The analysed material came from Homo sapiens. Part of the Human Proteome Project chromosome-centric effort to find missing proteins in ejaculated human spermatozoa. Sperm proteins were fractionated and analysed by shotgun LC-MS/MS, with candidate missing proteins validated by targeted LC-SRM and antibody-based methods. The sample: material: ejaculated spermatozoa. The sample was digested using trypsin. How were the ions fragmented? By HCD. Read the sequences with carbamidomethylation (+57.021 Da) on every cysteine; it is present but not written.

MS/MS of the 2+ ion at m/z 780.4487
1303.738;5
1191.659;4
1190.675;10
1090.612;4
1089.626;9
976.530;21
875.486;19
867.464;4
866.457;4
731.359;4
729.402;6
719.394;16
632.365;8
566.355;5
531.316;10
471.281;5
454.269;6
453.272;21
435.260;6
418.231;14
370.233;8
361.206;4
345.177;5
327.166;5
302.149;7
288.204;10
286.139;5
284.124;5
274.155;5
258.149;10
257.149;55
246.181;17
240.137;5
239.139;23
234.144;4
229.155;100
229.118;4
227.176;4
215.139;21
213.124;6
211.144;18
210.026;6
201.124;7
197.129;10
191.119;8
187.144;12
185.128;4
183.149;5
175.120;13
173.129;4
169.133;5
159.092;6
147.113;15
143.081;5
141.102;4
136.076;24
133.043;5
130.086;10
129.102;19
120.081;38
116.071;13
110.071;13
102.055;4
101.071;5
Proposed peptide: (ac)-TILTLTGVSTLGDVK
Certainty: 0.99
Other contenders: -
Chemical formula: C69H122N16O24
Precursor mass error: +0.7 ppm
Intensity explained: 63%
Backbone bonds with an ion: 12 of 14
Protein's organism: Homo sapiens
Observed mass: 1558.883 Da
Residues whose order the peaks leave open: T1-I2, G7-V8
Fragment assignments:
a1 116.071
y1-H2O 129.102
y1-NH3 130.086
y1 147.113
internal LT-CO 187.144
internal LT-H2O 197.129
internal LT 215.139
internal IL 227.176
a2 229.155
b2-H2O 239.139
y2 246.181
b2 257.149
internal LGD 286.139
internal TGVS 345.177
y3 361.206
b3 370.233
y4 418.231
b4-H2O 453.272
b4 471.281
y5 531.316
b5-H2O 566.355
y6 632.365
y7 719.394
y9 875.486
y10 976.530
y11 1089.626
y12 1190.675
y13 1303.738